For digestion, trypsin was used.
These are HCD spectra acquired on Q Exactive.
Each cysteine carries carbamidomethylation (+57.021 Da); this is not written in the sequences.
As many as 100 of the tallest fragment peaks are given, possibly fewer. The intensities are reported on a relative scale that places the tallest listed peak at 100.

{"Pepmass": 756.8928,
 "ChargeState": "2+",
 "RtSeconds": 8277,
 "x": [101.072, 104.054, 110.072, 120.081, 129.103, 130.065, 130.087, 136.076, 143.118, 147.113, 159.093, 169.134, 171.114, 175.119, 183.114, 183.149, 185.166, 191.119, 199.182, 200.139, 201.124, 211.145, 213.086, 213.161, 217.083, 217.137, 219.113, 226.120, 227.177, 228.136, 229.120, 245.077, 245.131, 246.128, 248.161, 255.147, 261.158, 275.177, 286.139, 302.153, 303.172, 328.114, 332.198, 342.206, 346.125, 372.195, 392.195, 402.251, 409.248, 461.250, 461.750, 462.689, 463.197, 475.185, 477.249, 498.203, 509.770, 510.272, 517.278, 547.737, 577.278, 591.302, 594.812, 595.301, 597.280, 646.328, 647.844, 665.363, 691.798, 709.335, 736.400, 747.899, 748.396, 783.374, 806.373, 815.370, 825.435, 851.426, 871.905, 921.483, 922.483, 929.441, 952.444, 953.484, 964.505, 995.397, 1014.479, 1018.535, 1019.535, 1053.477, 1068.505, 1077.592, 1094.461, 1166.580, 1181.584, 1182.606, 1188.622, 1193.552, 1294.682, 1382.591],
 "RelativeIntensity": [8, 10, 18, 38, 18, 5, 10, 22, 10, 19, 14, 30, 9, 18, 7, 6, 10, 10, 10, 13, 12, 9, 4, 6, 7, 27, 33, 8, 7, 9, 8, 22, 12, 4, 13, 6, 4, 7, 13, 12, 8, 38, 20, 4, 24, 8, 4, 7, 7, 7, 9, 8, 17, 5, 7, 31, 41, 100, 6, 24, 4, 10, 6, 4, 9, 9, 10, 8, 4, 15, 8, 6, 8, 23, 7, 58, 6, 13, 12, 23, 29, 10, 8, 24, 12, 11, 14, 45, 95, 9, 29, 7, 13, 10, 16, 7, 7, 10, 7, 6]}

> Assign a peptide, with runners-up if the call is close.
AFLLDGLHEDLNR - 0.95

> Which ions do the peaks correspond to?
110.07 = immonium H, 120.08 = immonium F, 175.12 = y1+, 191.12 = a2+, 219.11 = b2+, 286.14 = internal-LDG, 332.20 = b3+, 342.21 = internal-LLD, 392.20 = y6++, 402.25 = y3+, 477.25 = y8++, 517.28 = y4+, 591.30 = y10++, 646.33 = y5+, 647.84 = y11++, 747.90 = precursor-H2O++, 748.40 = precursor-NH3++, 783.37 = y6+, 953.48 = y8+, 1068.51 = y9+, 1181.58 = y10+, 1294.68 = y11+

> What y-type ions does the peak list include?
y1, y3, y4, y5, y6, y8, y9, y10 and y11.

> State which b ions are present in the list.
b2 and b3.